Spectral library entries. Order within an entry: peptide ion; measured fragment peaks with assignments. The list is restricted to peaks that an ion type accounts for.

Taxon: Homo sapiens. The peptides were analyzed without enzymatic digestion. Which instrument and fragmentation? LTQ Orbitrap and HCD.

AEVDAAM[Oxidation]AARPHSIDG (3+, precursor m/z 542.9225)
• 110.071|9% immonium H
• 159.076|10% internal-DA-CO
• 173.091|100% a2
• 173.128|10% internal-SI-CO
• 183.112|9% internal-SI-H2O
• 187.071|12% internal-DA
• 187.107|10% internal-VD-CO
• 191.065|8% y2
• 201.086|85% b2
• 201.123|13% internal-SI
• 215.102|15% internal-VD
• 258.107|9% internal-DAA
• 286.138|14% y3-H2O
• 535.752|10% y10++
• 539.272|7% y11-CH4SO++
• 562.264|17% y11-H2O++
• 571.270|19% y11++
• 574.794|6% y12-CH4SO++
• 606.790|21% y12++
• 625.293|20% y6
• 632.302|13% y13-CH4SO++
• 664.305|46% y13++
• 681.838|15% y14-CH4SO++
• 713.838|38% y14++
• 781.395|13% y7
• 852.429|16% y8
• 923.466|24% y9
• 1006.504|9% y10-CH4SO
• 1070.497|12% y10
Match confidence: 0.99